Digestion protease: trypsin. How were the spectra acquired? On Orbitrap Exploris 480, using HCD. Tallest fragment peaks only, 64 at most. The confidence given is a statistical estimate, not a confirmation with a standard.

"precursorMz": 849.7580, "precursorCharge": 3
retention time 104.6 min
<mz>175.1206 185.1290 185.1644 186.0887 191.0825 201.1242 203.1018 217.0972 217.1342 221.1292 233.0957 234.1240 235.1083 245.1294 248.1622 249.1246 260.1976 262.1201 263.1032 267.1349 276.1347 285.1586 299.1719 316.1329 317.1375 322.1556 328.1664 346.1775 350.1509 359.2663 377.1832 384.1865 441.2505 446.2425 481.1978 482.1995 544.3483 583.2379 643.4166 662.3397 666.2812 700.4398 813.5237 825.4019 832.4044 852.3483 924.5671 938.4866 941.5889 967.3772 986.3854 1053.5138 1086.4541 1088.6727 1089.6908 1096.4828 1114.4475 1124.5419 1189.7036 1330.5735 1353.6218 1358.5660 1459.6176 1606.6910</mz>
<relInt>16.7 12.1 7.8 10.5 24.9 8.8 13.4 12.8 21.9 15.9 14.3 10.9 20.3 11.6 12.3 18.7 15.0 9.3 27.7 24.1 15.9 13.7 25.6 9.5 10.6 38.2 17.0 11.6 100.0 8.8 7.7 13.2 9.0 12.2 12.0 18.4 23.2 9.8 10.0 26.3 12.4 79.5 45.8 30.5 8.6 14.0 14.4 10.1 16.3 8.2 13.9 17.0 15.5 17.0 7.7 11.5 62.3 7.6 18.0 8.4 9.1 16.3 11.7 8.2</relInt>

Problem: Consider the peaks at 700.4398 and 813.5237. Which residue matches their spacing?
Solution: A difference of 113.0839 is observed; it matches leucine or isoleucine (L/I), residue mass 113.0841.

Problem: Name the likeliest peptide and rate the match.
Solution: FDSSYDRDQPFTFQIGVGQVIK
Chance of being right: 99%

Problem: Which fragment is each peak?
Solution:
y(7) 700.44
b(9) 1114.45
y(8) 813.52
b(2) 263.10
y(5) 544.35
a(2) 235.11
y(11) 1189.70
int. PFT-H2O 328.17
b(11) 1358.57
y(9) 941.59
a(9) 1086.45
y(2) 260.20
b(8) 986.39
int. VGQ 285.16
b(12) 1459.62
int. PFT 346.18
y(6) 643.42
y(3) 359.27
a(11) 1330.57
b(13) 1606.69
int. TFQ 377.18
Probably mixed in: AINFVGNYWQDNADLYGEEVTK, charge 3, m/z 849.40; its peaks: b(2) 185.13, y(2) 248.16, b(3) 299.17, b(4) 446.24, y(6) 662.34, y(7) 825.40, y(8) 938.49, y(9) 1053.51, y(12) 1353.62